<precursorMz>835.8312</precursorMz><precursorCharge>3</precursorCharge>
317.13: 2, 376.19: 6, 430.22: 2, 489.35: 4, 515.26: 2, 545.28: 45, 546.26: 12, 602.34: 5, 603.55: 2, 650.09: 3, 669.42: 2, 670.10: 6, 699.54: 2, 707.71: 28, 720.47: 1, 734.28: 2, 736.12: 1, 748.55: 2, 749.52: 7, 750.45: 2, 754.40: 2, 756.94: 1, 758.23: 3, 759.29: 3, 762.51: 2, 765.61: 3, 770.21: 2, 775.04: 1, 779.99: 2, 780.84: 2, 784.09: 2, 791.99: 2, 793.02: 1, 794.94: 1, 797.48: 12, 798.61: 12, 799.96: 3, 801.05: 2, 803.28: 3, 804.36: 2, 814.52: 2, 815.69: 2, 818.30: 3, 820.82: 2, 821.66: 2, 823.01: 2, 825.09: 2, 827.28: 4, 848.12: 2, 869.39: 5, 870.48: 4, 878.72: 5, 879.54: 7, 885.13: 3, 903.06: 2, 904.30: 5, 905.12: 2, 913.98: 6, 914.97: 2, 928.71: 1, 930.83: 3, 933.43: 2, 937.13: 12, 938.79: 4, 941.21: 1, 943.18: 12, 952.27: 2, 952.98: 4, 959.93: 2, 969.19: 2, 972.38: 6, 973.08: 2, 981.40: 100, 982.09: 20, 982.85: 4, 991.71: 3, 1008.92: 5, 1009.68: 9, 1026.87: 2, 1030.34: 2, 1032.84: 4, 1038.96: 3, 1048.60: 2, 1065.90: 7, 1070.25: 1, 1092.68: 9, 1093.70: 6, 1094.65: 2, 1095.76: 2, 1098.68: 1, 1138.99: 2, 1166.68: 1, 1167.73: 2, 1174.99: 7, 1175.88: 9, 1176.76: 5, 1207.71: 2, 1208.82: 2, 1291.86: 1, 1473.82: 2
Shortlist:
1. [TMT6plex]-SIDPGLK[TMT6plex]EDTLQ[Deamidated]FLIK[TMT6plex] (prob. 98%)
Mods: a TMT 6/10/11-plex tag on the N-terminus, a TMT 6/10/11-plex tag on K7, deamidation on Q12 and a TMT 6/10/11-plex tag on K16; Intensity explained: 45%; Cleavages seen: 10 of 15; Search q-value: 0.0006; From protein: Condensin complex subunit 1 (NCAPD2, Q15021); Protein positions: 72-87; Species: Homo sapiens
Interpreted peaks: 376.19 is y1 +K[TMT6plex], 489.35 is y2 +I, 602.34 is y3 +L, 749.52 is y4 +F, 991.71 is y6 +LQ[Deamidated], 1092.68 is y7 +T, 1207.71 is y8 +D, 981.40 is y13²⁺, 317.13 is b1 +[TMT6plex]-S, 545.28 is b3 +ID, 650.09 is b8²⁺, 707.71 is b9²⁺ +D, 814.52 is b11²⁺ +TL, 546.26 is b3+i, 750.45 is y4+i, 1093.70 is y7+i

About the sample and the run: The sample was prepared from Homo sapiens. Recorded for this sample: strain: SH-SY5Y; material: cell lysate; extract: streptavidin enrichment of probe-labelled proteins. The peptides come from proteins digested with trypsin. Which instrument and fragmentation? Orbitrap Fusion Lumos and CID. Fragment tolerance: 0.5 m/z.